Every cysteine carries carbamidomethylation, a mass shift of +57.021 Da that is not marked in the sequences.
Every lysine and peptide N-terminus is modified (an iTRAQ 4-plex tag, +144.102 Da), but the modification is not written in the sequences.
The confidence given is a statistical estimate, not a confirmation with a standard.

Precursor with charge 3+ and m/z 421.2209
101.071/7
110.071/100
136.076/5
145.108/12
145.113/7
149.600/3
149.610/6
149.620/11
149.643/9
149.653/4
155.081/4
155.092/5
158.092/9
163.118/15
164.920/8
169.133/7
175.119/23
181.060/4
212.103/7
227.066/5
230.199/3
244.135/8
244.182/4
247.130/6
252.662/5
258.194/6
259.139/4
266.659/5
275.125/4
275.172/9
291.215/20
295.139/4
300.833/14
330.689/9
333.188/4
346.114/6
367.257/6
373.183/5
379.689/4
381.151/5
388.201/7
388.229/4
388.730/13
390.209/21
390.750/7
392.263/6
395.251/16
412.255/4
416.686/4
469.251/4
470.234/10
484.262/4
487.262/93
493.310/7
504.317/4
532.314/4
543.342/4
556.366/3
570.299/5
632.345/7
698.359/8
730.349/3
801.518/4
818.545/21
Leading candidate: LHHQDPGGTR, probability 0.99
Elemental formula: C50[13C]3H84N19[15N]O16
Matched intensity: 61%
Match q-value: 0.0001
Order not fixed by the main ion series: G8-T9
Identified fragments: 101.071 -> Q immonium, 110.071 -> H immonium, 145.108 -> intact tag, 155.081 -> int. PG, 158.092 -> y1-NH3+, 175.119 -> y1+, 212.103 -> int. PGG, 230.199 -> a1+, 244.135 -> y5++, 247.130 -> int. HH-CO, 258.194 -> b1+, 259.139 -> y2-NH3+, 266.659 -> b3++, 275.125 -> int. HH, 330.689 -> b4++, 333.188 -> y3+, 367.257 -> a2+, 373.183 -> y4-NH3+, 379.689 -> b5-NH3++, 381.151 -> int. HQD, 388.201 -> b5++, 390.209 -> y4+, 395.251 -> b2+, 469.251 -> y5-H2O+, 470.234 -> y5-NH3+, 487.262 -> y5+, 504.317 -> a3+, 532.314 -> b3+, 730.349 -> y7+

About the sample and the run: The analysed material came from Mus musculus. The sample: material: sperm; itraq mix: Cmtm4 knockout and wild type. The protein sample was treated with trypsin for digestion. Tandem mass spectra were obtained on Q Exactive.